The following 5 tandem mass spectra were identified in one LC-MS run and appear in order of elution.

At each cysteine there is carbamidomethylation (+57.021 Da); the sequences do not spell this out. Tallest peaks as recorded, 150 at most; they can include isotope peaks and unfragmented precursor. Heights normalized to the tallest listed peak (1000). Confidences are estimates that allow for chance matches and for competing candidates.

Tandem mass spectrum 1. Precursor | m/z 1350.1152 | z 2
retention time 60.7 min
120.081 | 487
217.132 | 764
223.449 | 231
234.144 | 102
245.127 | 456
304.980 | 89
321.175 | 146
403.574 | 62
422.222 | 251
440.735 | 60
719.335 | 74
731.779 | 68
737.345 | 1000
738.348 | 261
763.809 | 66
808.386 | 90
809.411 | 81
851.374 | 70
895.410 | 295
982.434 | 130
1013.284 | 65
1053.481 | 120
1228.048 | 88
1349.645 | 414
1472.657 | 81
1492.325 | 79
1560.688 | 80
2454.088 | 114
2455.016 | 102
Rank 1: FPPPQELSQDSFGSQASSAPSMTSSK picked at isotope +1
Chance of being right: 90%
Mods: none
Elemental formula: C115H176N30O43S
Calculated monoisotopic mass: 2697.2228 Da
Explained intensity: 75%
Source protein: AT-rich interactive domain-containing protein 1A (Arid1a, A2BH40)
Position in protein: 598-623
Precursor neutral mass: 2698.216 Da (M+1 peak)
Stretches of unproven order: F1-P2, P3-L7, S8-S11, F12-Q15, P20-M22, S25-K26
Assigned peaks:
ion	m/z
immonium F	120.08
a2	217.13
y2	234.14
b2	245.13
y3	321.18
y4	422.22
y7-H2O	719.34
y7	737.35
y7 iso1	738.35
y8	808.39
b7	809.41
y9	895.41
y10	982.43
y11	1053.48
y15	1472.66
y24	2454.09

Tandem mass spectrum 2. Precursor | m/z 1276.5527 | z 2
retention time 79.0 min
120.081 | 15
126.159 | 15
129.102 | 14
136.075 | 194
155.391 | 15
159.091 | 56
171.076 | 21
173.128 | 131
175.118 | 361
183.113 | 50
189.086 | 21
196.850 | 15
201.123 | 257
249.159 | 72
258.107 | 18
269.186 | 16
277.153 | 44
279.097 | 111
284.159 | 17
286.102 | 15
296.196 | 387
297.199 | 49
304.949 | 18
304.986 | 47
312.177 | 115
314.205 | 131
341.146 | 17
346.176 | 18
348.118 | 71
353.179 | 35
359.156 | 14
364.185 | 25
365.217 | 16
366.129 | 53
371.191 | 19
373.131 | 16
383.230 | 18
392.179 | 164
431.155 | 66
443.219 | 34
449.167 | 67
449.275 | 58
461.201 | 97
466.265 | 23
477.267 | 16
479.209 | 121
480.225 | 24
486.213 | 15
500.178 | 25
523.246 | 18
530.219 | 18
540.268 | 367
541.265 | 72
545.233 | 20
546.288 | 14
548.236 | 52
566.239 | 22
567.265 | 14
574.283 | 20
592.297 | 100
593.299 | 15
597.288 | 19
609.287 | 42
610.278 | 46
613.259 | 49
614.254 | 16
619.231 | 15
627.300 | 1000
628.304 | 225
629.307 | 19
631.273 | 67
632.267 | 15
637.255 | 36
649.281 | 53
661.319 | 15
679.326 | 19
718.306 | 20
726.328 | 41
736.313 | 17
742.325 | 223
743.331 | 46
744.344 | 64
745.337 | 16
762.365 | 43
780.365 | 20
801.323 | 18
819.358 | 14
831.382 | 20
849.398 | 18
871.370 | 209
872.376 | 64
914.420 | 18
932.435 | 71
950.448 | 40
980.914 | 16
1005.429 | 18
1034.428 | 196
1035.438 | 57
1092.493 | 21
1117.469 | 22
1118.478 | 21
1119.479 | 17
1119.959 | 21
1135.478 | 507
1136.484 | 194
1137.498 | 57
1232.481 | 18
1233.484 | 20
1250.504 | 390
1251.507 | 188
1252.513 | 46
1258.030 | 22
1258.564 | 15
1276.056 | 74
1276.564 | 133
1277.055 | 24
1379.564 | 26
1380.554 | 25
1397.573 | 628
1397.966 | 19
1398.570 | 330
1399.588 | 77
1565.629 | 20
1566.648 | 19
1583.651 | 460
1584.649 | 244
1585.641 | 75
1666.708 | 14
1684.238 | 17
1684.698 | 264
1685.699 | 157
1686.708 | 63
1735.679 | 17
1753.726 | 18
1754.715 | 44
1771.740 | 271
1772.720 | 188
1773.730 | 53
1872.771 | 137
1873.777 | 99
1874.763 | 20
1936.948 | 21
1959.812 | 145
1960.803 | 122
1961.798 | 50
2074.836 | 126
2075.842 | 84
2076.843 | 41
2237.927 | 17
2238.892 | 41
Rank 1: LSIYDSTSTWFDTYEDSPMHR picked at isotope +1
Chance of being right: 99%
Mods: none
Elemental formula: C113H159N27O39S
Calculated monoisotopic mass: 2550.1009 Da
Explained intensity: 84%
Source protein: DNA (cytosine-5)-methyltransferase 1 (Dnmt1, P13864)
Position in protein: 392-412
Precursor neutral mass: 2551.091 Da (M+1 peak)
Stretches of unproven order: L1-S2
Assigned peaks:
ion	m/z
immonium F	120.08
immonium Y	136.08
immonium W	159.09
int ST-H2O	171.08
a2	173.13
y1	175.12
b2-H2O	183.11
int ST	189.09
b2	201.12
int IY-CO	249.16
int IY	277.15
int YD	279.10
b3-H2O	296.20
b3-H2O iso1	297.20
y2	312.18
b3	314.21
int SIY-H2O	346.18
int YDS-H2O	348.12
int SIY	364.19
int YDS	366.13
int IYD	392.18
int DSPM	431.16
y3	443.22
a4	449.28
b4	477.27
int SIYD	479.21
y4-NH3	523.25
y4	540.27
b5-H2O	574.28
b5	592.30
b5 iso1	593.30
y5-H2O	609.29
y5-NH3	610.28
y5	627.30
y5 iso1	628.30
y5 iso2	629.31
b6-H2O	661.32
b6	679.33
y6	742.33
y6 iso1	743.33
b7-H2O	762.37
b7	780.37
b8-H2O	849.40
y7	871.37
y7 iso1	872.38
b9-H2O	950.45
y8	1034.43
y8 iso1	1035.44
y9-H2O	1117.47
y9-H2O iso1	1118.48
y9-H2O iso2	1119.48
y9	1135.48
y9 iso1	1136.48
y10-H2O	1232.48
y10-NH3	1233.48
y10	1250.50
y10 iso1	1251.51
y10 iso2	1252.51
precursor++	1276.06
precursor++ iso1	1276.56
precursor++ iso2	1277.06
y11-H2O	1379.56
y11	1397.57
y11 iso1	1398.57
y12-H2O	1565.63
y12	1583.65
y12 iso1	1584.65
y12 iso2	1585.64
y13	1684.70
y13 iso1	1685.70
y13 iso2	1686.71
y14-H2O	1753.73
y14-NH3	1754.72
y14	1771.74
y15	1872.77
y15 iso1	1873.78
y16	1959.81
y16 iso1	1960.80
y16 iso2	1961.80
y17	2074.84
y17 iso1	2075.84
y17 iso2	2076.84

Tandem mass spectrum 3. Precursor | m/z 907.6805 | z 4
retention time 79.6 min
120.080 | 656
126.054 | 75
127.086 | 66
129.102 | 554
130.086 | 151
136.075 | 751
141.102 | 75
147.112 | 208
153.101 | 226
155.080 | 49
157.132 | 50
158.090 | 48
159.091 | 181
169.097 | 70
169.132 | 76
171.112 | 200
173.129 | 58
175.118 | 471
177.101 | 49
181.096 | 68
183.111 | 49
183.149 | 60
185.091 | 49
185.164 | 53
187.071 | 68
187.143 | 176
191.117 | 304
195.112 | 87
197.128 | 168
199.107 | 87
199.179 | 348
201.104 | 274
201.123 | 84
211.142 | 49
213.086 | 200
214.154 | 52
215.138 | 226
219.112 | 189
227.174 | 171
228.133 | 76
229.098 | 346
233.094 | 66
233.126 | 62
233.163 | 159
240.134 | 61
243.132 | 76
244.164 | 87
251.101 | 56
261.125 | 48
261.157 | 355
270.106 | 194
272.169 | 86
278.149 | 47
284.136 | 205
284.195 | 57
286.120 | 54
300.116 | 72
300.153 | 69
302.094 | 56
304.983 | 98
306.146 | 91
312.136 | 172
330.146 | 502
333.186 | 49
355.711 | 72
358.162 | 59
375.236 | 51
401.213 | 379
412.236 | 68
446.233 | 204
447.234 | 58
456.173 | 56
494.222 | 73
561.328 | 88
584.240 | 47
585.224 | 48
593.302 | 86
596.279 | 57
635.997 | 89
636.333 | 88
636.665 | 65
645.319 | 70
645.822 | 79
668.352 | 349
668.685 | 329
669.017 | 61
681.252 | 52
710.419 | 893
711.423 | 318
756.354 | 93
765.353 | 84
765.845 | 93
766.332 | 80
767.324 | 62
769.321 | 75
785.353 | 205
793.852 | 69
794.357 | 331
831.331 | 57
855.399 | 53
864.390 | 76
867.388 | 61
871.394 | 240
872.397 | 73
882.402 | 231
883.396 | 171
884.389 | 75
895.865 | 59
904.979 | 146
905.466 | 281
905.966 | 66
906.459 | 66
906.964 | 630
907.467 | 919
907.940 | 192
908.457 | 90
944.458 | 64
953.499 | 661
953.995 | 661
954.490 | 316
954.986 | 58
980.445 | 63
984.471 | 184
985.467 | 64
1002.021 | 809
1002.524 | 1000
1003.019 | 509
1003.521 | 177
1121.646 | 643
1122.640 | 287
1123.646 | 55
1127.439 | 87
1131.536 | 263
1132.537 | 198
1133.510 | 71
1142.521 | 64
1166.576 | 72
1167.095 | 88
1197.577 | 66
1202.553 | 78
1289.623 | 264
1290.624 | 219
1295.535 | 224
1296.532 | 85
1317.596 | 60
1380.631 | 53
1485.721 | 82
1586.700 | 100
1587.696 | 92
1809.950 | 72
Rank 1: AFSYDDALEDPAPMTPPPSDMGSIPWKPVIPER picked at isotope +1
Chance of being right: 90%
Mods: none
Elemental formula: C164H244N38O51S2
Calculated monoisotopic mass: 3625.7109 Da
Explained intensity: 57%
Precursor neutral mass: 3626.693 Da (M+1 peak)
Stretches of unproven order: A1-F2, Y4-D5, D6-D10, P11-A12, P13-T15, P18-I24, P25-K27, P28-I30, P31-E32
Assigned peaks:
ion	m/z
immonium F	120.08
immonium Y	136.08
int PA-CO	141.10
y1-NH3	158.09
immonium W	159.09
int PA	169.10
int PV-CO	169.13
int TP-CO	171.11
int SI-CO	173.13
y1	175.12
int TP-H2O	181.10
int SI-H2O	183.11
int IP-CO	183.15
int PS	185.09
int DA	187.07
a2	191.12
int PP	195.11
int PV	197.13
int TP	199.11
b2-H2O	201.10
int SI	201.12
int IP	211.14
int DP	213.09
int LE-CO	215.14
b2	219.11
int PM	229.10
int MT	233.09
int LE	243.13
int SY	251.10
a3	278.15
int PW	284.14
int PSD	300.12
int DAL	300.15
b3	306.15
int PMT-H2O	312.14
int PMT	330.15
y6++	355.71
int LED	358.16
y3	401.21
int PWK	412.24
int PPPSD	494.22
y9++	561.33
b5	584.24
y17+++	636.00
y17+++ iso1	636.33
y17+++ iso2	636.67
y18+++	668.35
y18+++ iso1	668.69
y18+++ iso2	669.02
b6-H2O	681.25
y6	710.42
y6 iso1	711.42
y16++	904.98
y17++	953.50
y17++ iso1	954.00
y17++ iso2	954.49
y17++ iso3	954.99
y18++	1002.02
y18++ iso1	1002.52
y18++ iso2	1003.02
y18++ iso3	1003.52
y9	1121.65
b10	1127.44
y21++	1166.58
b12	1295.54
b12 iso1	1296.53

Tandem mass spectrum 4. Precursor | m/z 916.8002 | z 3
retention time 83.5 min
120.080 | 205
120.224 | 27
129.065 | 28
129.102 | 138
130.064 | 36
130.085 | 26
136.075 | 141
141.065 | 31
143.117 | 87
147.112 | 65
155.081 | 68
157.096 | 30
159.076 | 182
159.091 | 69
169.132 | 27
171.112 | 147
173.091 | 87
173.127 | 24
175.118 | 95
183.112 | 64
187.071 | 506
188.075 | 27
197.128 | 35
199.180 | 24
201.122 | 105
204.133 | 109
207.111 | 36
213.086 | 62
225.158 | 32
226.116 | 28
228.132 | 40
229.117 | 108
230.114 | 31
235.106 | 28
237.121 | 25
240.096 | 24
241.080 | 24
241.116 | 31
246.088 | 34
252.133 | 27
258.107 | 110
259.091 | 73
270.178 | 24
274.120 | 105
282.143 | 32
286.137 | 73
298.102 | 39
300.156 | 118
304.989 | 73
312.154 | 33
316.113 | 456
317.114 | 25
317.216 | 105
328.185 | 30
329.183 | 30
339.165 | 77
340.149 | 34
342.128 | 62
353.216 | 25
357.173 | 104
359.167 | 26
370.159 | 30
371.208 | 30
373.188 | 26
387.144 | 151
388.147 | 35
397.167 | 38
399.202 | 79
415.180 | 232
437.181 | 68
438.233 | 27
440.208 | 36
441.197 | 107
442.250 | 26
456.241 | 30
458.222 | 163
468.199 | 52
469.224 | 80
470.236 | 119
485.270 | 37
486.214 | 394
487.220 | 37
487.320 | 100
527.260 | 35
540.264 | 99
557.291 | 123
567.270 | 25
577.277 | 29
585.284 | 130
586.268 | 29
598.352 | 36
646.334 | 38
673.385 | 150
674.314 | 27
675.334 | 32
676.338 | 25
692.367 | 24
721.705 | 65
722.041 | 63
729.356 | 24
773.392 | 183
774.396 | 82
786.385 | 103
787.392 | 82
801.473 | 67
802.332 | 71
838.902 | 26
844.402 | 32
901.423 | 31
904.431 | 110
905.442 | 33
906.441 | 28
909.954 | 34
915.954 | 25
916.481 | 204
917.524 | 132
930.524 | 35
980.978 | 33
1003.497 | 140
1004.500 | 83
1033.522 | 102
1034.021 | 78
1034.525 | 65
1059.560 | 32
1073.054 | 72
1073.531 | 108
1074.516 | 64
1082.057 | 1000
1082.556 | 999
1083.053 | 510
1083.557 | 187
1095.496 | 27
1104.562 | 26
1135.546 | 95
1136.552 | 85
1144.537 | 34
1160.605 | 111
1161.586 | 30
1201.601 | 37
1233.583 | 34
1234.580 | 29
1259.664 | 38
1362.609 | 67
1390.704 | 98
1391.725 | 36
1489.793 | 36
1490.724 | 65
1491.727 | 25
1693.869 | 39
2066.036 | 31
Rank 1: GEEVAVPPGFAGFVMVTEEKGEGLIGK picked at isotope +1
Chance of being right: 99%
Mods: none
Elemental formula: C124H195N29O39S
Calculated monoisotopic mass: 2746.3888 Da
Explained intensity: 63%
Source protein: Ribonuclease H2 subunit C (Rnaseh2c, Q9CQ18)
Position in protein: 70-96
Precursor neutral mass: 2747.379 Da (M+1 peak)
Stretches of unproven order: G1-E2, P8-A11, G12-F13, G21-E22, G23-L24
Assigned peaks:
ion	m/z
immonium F	120.08
int AG	129.07
y1-H2O	129.10
y1-NH3	130.09
int VA-CO	143.12
y1	147.11
int PG	155.08
a2	159.08
int VP-CO	169.13
int VA	171.11
int VT-CO	173.13
int VT-H2O	183.11
b2	187.07
b2 iso1	188.08
int VP	197.13
int VT	201.12
y2	204.13
int EV	229.12
int EE-H2O	241.08
int PPG	252.13
int EE	259.09
int VAV	270.18
b3-H2O	298.10
b3	316.11
b3 iso1	317.11
y3	317.22
y7-H2O++	328.19
int GEGL	357.17
b4-H2O	397.17
int PPGF	399.20
b4	415.18
a5	458.22
b5-H2O	468.20
int PPGFA	470.24
b5	486.21
b5 iso1	487.22
y5	487.32
int PPGFAG	527.26
a6	557.29
b6-H2O	567.27
int PGFAGF	577.28
b6	585.28
y6-H2O	598.35
y7	673.39
y8	801.47
y9	930.52
y20++	1033.52
y20++ iso1	1034.02
y20++ iso2	1034.53
y10	1059.56
y21-H2O++	1073.05
y21-NH3++	1073.53
y21++	1082.06
y21++ iso1	1082.56
y21++ iso2	1083.05
y21++ iso3	1083.56
y11	1160.61
y12	1259.66
y13	1390.70
y14	1489.79
y16	1693.87
y20	2066.04

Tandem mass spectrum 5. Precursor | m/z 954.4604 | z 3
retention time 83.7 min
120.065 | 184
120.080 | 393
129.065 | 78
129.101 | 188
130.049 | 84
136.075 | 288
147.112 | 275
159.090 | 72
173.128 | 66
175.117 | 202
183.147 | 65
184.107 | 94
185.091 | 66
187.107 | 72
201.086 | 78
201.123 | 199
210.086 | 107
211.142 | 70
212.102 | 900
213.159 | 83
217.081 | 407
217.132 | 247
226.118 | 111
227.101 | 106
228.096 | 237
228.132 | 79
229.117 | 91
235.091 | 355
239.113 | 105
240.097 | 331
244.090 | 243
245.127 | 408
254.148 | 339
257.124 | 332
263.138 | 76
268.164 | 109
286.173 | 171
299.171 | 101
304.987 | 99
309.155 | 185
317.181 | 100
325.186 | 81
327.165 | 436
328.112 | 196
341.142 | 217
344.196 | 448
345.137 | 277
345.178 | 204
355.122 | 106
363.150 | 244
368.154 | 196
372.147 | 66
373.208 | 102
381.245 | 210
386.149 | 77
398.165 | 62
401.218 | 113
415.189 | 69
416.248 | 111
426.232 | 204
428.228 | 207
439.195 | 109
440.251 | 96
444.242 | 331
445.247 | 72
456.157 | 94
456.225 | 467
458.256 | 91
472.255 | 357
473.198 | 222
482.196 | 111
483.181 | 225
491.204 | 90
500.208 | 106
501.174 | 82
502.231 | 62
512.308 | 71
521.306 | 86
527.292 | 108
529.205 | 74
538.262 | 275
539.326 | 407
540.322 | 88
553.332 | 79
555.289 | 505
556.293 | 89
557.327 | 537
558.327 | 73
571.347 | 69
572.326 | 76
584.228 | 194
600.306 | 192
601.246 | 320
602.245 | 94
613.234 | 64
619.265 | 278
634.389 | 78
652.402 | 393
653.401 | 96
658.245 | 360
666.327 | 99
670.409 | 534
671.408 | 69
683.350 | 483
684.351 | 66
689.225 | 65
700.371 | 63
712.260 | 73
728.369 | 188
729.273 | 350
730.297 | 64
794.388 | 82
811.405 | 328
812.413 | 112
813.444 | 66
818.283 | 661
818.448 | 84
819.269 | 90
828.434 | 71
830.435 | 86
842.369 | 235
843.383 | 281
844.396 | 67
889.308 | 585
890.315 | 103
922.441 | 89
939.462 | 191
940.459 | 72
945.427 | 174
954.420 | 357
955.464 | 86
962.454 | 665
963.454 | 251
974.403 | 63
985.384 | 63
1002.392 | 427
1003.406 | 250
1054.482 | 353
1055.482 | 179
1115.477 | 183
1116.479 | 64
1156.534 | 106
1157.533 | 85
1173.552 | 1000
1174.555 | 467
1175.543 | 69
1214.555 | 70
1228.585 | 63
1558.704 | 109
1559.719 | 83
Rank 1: GTSVVLICPQDGM[Oxidation]EAIPNPFVQQQDT picked at isotope +1
Chance of being right: 85%
Mods: oxidation on M13
Elemental formula: C122H194N32O43S2
Calculated monoisotopic mass: 2859.3419 Da
Explained intensity: 44%
Source protein: U6 snRNA-associated Sm-like protein LSm7 (Lsm7, Q9CQQ8)
Position in protein: 78-103
Precursor neutral mass: 2860.359 Da (M+1 peak)
Stretches of unproven order: G1-V4, P9-I16, P17-N18, P19-V21
Assigned peaks:
ion	m/z
y1	120.07
immonium F	120.08
y2-H2O	217.08
b3-H2O	228.10
y2	235.09
int SVV-H2O	268.16
int SVV	286.17
int PNP	309.16
a4	317.18
int IPN	325.19
b4-H2O	327.17
int PQD	341.14
int PFV	344.20
y3-H2O	345.14
b4	345.18
y3	363.15
int QQD	372.15
int CPQ	386.15
int PQDG	398.17
a5	416.25
b5-H2O	426.23
b5	444.24
b5 iso1	445.25
int PNPF	456.23
int PFVQ	472.26
y4-H2O	473.20
y4	491.20
int QQQD	500.21
int CPQD	501.17
int PNPFV	555.29
int PNPFV iso1	556.29
b6	557.33
b6 iso1	558.33
int PFVQQ	600.31
y5	619.27
b7-H2O	652.40
b7-H2O iso1	653.40
b7	670.41
b7 iso1	671.41
int PNPFVQ	683.35
int PNPFVQ iso1	684.35
int PFVQQQ	728.37
b8	830.44
y8-NH3	945.43
y8	962.45
y8 iso1	963.45
y10-NH3	1156.53
y10-NH3 iso1	1157.53
y10	1173.55
y10 iso1	1174.56

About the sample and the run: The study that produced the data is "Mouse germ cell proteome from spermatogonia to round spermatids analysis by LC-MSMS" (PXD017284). Organism: Mus musculus. Proteomic profiling of mouse male germ cells isolated at nine sub-stages of spermatogenesis, from spermatogonia through meiosis to round spermatids. Each sample's peptides were split into five high-pH fractions and each fraction was analysed three times. Digestion of the proteins employed trypsin. The measurements used Q Exactive HF as the mass spectrometer and HCD for fragmentation.